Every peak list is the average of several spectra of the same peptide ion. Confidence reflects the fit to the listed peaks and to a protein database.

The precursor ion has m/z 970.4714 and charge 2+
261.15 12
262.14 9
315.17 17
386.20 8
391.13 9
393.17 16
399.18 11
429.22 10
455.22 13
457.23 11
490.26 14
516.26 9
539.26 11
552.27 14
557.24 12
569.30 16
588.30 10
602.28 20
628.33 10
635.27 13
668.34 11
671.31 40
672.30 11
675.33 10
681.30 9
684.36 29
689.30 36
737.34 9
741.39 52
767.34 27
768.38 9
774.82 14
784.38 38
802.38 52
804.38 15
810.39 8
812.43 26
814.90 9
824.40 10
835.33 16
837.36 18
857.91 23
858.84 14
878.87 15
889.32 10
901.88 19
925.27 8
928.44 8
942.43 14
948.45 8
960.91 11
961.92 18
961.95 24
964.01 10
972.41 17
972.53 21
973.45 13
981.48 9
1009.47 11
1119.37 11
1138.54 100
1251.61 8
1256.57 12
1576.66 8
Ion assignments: [(261.15, "y2 +NK"), (490.26, "y4 +TQ"), (684.36, "y6 +PP"), (741.39, "y7 +G"), (812.43, "y8 +A"), (1138.54, "y11 +PND"), (1251.61, "y12 +I"), (315.17, "b3 +INS"), (386.20, "b4 +A"), (602.28, "b6 +SE"), (689.30, "b7 +S"), (802.38, "b8 +I"), (1256.57, "b13"), (569.30, "y5-H2O"), (804.38, "y16-H2O²⁺"), (455.22, "b5-H2O"), (671.31, "b7-H2O"), (784.38, "b8-H2O"), (961.95, "prec-NH3²⁺"), (672.30, "b7-H2O isotope")]
Peptide call: INSASESIPNDAGPPTQNK (0.99)
Modifications: none | Order taken from the database: I1-S3, S5-E6, P9-D11, T16-Q17, N18-K19

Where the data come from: Organism of origin: Zea mays. For these spectra the fragmentation method was CID.